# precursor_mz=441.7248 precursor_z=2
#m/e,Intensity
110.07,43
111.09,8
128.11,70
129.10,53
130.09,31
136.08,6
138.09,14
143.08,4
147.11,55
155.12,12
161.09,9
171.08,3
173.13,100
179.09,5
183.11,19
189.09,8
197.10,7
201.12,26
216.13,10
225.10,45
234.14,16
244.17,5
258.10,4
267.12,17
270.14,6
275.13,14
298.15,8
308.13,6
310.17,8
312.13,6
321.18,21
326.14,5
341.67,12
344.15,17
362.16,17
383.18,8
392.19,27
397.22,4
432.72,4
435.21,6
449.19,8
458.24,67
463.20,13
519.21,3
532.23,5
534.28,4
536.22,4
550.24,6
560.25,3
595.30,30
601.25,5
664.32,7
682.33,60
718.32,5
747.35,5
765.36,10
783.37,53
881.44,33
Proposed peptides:
1) VTSHHSSK (99%)
Chemical formula: C36H59N13O13; Calculated mass: 881.4355 Da; Precursor mass error: -0.5 ppm; Explained intensity: 78%; Bonds covered: 7 of 7; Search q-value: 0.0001; Order taken from the database: none
Assignments: a2+ = 173.13 | y4+ = 458.24 | y6+ = 682.33 | y1+ = 147.11 | y7+ = 783.37 | y1-H2O+ = 129.10 | internal SH = 225.10 | imm(H) = 110.07 | y1-NH3+ = 130.09 | y5+ = 595.30 | y7++ = 392.19 | b2+ = 201.12 | y3+ = 321.18 | b2-H2O+ = 183.11 | internal SHH = 362.16 | internal SHH-H2O = 344.15 | y2+ = 234.14 | internal HH = 275.13 | internal TSHH = 463.20 | y6++ = 341.67 | y2-H2O+ = 216.13 | y7-H2O+ = 765.36 | internal TS-CO = 161.09 | y5++ = 298.15 | y7-H2O++ = 383.18 | internal SHHS = 449.19 | internal TS = 189.09 | y6-H2O+ = 664.32 | internal SH-CO = 197.10 | internal TSH-H2O = 308.13 | internal HSS = 312.13 | b3-H2O+ = 270.14 | internal TSH = 326.14 | precursor-H2O++ = 432.72 | internal TS-H2O = 171.08

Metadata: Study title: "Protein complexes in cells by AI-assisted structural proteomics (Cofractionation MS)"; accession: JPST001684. In terms of species, the sample is from Bacillus subtilis subsp. subtilis str. 168. Recorded for this sample: strain: 168. Peptides were produced with trypsin as the protease. Instrument | Q Exactive.